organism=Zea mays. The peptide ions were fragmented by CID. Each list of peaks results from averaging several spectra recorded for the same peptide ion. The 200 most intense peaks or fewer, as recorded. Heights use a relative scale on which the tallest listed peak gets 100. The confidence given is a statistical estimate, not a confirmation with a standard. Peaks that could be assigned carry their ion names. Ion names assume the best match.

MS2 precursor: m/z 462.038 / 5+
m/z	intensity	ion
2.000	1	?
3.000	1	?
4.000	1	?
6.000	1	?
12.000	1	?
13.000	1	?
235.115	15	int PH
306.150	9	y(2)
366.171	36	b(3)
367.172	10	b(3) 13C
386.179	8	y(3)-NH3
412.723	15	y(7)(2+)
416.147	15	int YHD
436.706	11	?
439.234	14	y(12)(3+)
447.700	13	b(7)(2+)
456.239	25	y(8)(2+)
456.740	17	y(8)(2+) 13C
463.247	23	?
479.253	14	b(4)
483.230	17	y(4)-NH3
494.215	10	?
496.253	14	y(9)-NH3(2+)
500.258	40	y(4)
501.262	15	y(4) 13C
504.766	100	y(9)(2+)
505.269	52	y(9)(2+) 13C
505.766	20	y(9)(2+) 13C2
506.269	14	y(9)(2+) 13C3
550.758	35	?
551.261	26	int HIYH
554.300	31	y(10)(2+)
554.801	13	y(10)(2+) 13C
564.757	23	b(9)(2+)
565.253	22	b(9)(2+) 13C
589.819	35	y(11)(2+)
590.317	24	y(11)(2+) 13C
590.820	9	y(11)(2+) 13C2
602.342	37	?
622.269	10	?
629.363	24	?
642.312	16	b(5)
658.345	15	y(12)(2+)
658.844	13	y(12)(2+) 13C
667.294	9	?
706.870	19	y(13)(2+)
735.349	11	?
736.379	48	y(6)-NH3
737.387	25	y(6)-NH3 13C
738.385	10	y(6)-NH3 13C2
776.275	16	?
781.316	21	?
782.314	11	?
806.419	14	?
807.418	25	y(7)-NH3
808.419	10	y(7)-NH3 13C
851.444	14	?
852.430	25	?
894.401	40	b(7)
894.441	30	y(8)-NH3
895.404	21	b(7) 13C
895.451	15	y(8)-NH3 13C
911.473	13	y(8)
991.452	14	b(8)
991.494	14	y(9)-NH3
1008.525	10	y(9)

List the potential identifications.
- LDHIYHDPHAVPSAPRPPMR, 0.99